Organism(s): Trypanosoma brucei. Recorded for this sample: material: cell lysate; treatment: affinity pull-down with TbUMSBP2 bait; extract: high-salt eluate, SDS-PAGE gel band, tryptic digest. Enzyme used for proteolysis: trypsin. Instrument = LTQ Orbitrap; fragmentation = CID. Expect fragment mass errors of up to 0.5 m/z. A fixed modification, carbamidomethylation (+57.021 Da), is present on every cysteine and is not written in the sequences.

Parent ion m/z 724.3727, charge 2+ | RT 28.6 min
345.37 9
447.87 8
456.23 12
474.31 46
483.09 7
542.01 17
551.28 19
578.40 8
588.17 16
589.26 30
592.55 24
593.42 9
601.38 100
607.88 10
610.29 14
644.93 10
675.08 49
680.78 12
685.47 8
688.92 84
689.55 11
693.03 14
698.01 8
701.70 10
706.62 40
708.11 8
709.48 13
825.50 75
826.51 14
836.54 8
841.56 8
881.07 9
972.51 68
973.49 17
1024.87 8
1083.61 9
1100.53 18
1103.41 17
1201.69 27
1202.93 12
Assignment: VFTQFVHDEVAR - 99%
Calculated mass: 1446.7256 Da
Intensity explained: 58%
Cleavages seen: 8 of 11
Protein match: Aminopeptidase (Tb11.02.1070, Q386F5)
Position in protein: 358-369
Precursor neutral mass: 1446.731 Da
Order not shown by the fragments: V6-H7, V10-R12
Explained peaks:
345.37 9 <y3>
447.87 8 <?>
456.23 12 <y4-H2O>
474.31 46 <y4>
483.09 7 <?>
542.01 17 <y9-H2O²⁺>
551.28 19 <?>
578.40 8 <?>
588.17 16 <?>
589.26 30 <y5>
592.55 24 <?>
593.42 9 <?>
601.38 100 <y10²⁺>
607.88 10 <?>
610.29 14 <?>
644.93 10 <?>
675.08 49 <y11²⁺>
680.78 12 <?>
685.47 8 <?>
688.92 84 <?>
689.55 11 <?>
693.03 14 <?>
698.01 8 <?>
701.70 10 <?>
706.62 40 <?>
708.11 8 <?>
709.48 13 <?>
825.50 75 <y7>
826.51 14 <y7 iso1>
836.54 8 <?>
841.56 8 <b7-H2O>
881.07 9 <?>
972.51 68 <y8>
973.49 17 <y8 iso1>
1024.87 8 <?>
1083.61 9 <y9-NH3>
1100.53 18 <y9>
1103.41 17 <b9>
1201.69 27 <y10>
1202.93 12 <?>